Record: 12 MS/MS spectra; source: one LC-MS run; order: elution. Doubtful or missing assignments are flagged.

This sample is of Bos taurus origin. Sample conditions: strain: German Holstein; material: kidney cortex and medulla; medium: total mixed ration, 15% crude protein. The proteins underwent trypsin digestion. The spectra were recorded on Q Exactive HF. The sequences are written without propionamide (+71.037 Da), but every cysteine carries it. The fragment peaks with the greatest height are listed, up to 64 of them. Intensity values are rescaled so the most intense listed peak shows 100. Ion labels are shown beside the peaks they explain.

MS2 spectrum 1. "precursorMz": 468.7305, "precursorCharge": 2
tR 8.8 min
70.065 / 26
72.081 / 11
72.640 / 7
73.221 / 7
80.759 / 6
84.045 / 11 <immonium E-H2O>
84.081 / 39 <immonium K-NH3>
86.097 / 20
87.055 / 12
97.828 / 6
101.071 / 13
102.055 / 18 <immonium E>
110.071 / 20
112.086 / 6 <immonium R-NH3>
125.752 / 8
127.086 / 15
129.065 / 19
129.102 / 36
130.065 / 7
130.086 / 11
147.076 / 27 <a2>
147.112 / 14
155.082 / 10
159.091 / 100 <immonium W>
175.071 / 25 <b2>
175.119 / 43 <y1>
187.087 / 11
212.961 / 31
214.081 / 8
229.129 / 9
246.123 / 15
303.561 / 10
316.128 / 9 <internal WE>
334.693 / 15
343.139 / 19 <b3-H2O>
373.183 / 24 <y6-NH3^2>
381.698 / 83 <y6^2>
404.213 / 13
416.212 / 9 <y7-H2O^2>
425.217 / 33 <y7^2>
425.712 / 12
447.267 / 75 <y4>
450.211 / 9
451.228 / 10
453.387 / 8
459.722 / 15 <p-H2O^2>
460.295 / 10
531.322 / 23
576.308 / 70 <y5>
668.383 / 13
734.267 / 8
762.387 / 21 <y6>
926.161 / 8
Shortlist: {"SSWEGSKR": 0.99}
Theoretical neutral mass: 935.4461 Da
Explained intensity: 58%
Order taken from the database: G5-K7

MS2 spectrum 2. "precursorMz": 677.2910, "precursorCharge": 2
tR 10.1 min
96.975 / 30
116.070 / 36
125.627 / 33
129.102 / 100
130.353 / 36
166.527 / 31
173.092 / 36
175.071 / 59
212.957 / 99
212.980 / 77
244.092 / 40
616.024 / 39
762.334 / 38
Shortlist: {"KSCWTEEEDR": 0.60, "none of these": 0.40}

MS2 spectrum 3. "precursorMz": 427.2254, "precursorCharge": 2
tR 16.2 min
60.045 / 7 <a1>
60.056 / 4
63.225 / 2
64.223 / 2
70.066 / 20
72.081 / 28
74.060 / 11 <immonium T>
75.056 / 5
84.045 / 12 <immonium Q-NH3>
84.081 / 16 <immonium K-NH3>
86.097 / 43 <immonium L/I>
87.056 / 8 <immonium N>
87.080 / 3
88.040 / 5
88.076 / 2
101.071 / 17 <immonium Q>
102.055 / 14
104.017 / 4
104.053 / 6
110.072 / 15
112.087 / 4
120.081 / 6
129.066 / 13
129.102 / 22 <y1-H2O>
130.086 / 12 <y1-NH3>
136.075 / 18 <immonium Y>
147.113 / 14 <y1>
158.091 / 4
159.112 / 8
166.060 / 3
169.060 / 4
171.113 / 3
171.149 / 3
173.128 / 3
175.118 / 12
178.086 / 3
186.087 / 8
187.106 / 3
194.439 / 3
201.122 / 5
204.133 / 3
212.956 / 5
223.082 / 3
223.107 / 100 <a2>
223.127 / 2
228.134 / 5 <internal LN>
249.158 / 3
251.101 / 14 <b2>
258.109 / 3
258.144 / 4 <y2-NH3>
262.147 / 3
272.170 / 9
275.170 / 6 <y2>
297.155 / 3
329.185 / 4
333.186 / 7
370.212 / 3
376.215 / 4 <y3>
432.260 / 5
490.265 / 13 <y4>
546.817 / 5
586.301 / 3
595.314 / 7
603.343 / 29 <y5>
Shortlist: {"SYLNTQK": 0.99}
Theoretical neutral mass: 852.4341 Da
Explained intensity: 57%
Order taken from the database: S1-Y2

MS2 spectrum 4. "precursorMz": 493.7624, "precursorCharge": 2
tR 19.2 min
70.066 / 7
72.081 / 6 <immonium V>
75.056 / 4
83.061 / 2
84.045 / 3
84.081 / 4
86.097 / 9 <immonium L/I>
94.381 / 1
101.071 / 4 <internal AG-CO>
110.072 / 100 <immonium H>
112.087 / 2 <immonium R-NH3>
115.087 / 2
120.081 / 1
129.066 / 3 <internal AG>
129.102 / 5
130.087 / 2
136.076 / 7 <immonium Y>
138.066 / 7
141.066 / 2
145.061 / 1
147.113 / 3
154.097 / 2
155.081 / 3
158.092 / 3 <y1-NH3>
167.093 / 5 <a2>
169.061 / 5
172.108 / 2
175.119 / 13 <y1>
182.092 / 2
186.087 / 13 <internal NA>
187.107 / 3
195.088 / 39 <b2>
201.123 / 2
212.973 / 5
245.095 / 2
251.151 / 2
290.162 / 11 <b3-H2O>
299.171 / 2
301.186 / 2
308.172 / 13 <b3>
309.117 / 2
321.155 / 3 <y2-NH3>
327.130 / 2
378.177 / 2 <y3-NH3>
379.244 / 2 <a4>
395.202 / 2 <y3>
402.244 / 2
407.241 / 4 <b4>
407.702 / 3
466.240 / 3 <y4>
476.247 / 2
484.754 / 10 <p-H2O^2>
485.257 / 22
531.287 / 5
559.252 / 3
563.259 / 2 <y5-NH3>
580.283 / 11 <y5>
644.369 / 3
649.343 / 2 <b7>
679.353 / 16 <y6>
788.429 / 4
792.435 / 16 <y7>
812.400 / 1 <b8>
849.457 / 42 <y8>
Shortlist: {"HGLVNAGYR": 0.99}
Theoretical neutral mass: 985.5094 Da
Explained intensity: 74%
Order taken from the database: none

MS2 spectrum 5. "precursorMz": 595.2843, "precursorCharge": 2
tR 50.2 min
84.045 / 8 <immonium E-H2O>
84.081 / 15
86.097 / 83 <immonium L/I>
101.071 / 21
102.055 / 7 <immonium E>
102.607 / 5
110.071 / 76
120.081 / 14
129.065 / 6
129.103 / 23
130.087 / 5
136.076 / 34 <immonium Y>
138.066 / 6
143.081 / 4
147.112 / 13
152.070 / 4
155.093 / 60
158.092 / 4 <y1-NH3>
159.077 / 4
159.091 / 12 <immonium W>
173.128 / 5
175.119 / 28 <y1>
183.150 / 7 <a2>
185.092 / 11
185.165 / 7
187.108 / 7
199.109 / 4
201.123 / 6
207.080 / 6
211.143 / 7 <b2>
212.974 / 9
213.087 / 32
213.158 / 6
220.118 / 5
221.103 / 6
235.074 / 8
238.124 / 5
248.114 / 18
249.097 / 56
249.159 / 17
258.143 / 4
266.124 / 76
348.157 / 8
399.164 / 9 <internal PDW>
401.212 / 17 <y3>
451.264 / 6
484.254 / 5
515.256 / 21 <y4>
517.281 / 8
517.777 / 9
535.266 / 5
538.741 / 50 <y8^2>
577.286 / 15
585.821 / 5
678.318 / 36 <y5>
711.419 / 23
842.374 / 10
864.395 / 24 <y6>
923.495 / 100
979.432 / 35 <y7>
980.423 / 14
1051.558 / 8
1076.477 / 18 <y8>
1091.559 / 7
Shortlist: {"IPDWYNPER": 0.99}
Theoretical neutral mass: 1188.5564 Da
Explained intensity: 34%
Order taken from the database: P7-E8
Further peaks fit a co-eluting peptide: HQPDFIYLR (2+, m/z 594.81): b2 = 266.124, y3 = 451.264, y5 = 711.419, y7 = 923.495, y8 = 1051.558

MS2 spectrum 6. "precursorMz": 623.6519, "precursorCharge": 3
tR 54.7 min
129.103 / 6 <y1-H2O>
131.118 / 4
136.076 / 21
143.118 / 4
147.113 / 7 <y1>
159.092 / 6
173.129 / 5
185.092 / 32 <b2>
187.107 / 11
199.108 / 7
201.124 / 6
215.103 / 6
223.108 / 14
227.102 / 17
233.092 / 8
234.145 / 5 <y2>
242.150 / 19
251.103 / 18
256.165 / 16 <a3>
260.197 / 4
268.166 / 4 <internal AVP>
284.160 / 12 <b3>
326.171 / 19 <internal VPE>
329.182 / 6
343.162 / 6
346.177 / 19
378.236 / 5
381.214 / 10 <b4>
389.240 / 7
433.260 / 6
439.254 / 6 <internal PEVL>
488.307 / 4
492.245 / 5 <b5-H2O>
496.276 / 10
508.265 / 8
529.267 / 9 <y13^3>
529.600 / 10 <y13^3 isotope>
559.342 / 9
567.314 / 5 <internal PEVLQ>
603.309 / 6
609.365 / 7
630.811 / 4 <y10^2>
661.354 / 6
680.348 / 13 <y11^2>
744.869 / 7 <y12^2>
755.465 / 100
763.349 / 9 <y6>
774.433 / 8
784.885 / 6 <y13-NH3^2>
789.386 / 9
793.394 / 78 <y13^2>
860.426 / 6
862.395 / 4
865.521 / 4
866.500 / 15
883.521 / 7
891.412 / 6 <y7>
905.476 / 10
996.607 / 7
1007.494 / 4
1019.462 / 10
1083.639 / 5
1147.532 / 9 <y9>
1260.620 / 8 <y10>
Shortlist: {"[Acetyl]-AAVPEVLQQQEEDRSK": 0.99}
Theoretical neutral mass: 1867.9276 Da
Explained intensity: 39%
Order taken from the database: A1-A2, E11-R14
Further peaks fit a co-eluting peptide: YSLQPVAVELK (2+, m/z 623.85): b2 = 251.103, y2 = 260.197, y3 = 389.240, y4 = 488.307, y5 = 559.342, y7 = 755.465, y8 = 883.521, y9 = 996.607, y10 = 1083.639

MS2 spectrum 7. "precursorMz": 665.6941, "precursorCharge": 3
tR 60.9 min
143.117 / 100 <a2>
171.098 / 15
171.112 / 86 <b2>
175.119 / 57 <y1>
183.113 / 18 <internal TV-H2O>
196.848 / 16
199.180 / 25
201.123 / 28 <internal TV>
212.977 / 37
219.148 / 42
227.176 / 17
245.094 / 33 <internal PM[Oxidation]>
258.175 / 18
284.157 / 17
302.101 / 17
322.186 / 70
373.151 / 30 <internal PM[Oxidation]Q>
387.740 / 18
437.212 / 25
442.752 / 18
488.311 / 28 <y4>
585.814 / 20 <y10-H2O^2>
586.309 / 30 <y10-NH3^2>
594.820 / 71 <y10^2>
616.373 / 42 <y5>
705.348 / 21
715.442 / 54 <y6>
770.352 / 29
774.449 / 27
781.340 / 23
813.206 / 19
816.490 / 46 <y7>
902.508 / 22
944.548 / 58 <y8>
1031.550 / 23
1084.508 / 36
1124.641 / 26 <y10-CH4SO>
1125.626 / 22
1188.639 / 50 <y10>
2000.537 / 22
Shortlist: {"AVATTVTYPM[Oxidation]QTVQSILR": 0.90}
Theoretical neutral mass: 1994.0507 Da
Explained intensity: 57%
Order taken from the database: A1-V2, A3-Y8, P9-M10, S15-L17

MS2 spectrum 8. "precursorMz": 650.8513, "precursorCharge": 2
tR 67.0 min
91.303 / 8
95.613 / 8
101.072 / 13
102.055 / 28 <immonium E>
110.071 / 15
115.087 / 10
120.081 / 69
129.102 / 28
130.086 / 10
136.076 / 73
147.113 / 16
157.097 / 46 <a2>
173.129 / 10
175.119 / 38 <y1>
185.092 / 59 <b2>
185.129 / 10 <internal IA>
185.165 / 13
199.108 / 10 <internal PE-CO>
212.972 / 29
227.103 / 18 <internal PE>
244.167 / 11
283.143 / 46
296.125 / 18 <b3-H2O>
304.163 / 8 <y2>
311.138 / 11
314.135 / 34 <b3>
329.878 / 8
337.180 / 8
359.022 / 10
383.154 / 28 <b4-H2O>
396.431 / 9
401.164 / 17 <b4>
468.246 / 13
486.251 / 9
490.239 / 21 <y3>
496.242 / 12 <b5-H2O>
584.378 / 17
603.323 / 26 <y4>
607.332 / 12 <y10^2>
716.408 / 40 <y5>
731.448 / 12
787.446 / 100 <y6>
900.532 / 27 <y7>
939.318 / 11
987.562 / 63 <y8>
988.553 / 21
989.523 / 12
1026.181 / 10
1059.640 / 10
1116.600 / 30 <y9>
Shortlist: {"SPESIALIWER": 0.99}
Theoretical neutral mass: 1299.6823 Da
Explained intensity: 55%
Order taken from the database: none

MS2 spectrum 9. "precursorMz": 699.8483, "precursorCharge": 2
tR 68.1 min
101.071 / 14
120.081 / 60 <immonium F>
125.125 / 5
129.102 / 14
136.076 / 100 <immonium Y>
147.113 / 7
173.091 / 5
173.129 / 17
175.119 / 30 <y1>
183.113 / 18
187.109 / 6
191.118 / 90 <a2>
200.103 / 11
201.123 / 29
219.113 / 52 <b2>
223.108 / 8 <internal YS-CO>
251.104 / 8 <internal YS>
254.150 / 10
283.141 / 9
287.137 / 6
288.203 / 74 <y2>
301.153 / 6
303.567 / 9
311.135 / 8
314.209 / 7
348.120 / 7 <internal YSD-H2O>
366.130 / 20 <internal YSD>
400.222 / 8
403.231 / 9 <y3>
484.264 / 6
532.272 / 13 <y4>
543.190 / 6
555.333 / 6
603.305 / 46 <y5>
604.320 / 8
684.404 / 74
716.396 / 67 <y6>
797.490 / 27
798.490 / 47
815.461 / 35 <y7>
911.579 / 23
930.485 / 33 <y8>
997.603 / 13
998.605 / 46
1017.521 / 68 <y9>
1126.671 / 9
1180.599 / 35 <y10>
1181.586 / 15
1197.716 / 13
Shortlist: {"AFYSDVLAEDLR": 0.99}
Theoretical neutral mass: 1397.6827 Da
Explained intensity: 61%
Order taken from the database: A1-F2

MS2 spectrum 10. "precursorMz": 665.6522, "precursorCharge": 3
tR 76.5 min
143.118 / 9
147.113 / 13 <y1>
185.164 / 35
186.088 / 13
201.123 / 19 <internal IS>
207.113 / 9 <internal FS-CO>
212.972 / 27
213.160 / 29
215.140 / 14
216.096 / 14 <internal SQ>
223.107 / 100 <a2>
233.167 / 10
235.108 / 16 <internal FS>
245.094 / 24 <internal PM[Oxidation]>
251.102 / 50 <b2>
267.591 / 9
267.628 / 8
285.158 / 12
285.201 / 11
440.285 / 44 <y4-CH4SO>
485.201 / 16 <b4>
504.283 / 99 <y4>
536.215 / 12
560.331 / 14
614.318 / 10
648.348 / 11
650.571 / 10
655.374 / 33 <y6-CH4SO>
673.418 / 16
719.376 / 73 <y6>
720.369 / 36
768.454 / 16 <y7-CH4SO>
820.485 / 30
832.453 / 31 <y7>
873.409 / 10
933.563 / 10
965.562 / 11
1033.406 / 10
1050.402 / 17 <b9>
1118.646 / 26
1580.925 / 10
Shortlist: {"SYFSSFTDDIISQPM[Oxidation]LK": 0.90}
Theoretical neutral mass: 1993.9343 Da
Explained intensity: 59%
Order taken from the database: S1-Y2, F3-S4, S5-D9, S12-Q13, P14-L16

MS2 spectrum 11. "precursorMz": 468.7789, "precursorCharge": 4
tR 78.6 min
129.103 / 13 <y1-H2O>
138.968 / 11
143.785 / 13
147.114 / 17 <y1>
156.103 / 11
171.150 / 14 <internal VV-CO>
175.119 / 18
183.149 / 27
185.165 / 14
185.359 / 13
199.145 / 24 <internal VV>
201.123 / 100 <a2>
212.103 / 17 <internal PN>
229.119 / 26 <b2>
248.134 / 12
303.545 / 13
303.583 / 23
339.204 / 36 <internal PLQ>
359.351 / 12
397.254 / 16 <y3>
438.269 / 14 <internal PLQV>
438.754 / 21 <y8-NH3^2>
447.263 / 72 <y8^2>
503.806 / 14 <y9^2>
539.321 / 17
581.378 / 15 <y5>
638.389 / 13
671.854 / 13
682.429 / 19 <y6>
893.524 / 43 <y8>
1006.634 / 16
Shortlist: {"DITPLQVVLPNTALHLK": 0.90}
Theoretical neutral mass: 1871.0880 Da
Explained intensity: 67%
Order taken from the database: D1-I2, T3-V8, P10-N11, A13-L14, H15-L16

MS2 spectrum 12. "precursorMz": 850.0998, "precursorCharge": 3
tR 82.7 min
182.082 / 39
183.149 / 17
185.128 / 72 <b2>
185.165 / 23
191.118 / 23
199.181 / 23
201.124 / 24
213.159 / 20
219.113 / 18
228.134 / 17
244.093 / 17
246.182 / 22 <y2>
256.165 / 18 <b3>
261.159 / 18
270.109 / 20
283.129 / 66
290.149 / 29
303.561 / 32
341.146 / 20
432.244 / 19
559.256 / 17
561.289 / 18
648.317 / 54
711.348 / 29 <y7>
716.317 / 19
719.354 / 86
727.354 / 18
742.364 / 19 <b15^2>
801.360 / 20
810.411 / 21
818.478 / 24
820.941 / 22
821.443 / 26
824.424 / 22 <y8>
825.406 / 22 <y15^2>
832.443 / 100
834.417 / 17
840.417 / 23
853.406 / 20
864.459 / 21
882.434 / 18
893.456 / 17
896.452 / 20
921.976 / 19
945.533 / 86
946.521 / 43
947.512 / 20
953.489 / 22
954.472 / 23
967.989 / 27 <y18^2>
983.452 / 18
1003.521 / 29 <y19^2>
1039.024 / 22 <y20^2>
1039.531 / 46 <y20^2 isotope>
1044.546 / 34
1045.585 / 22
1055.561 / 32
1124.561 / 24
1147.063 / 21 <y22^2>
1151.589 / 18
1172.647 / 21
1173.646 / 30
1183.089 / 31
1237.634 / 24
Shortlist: {"LAASEAATAITHQAM[Oxidation]QILGGMGYVK": 0.90}
Theoretical neutral mass: 2547.2825 Da
Explained intensity: 19%
Order taken from the database: L1-A2, S4-E5, T8-I10, T11-M15, Q16-I17, G19-Y23, V24-K25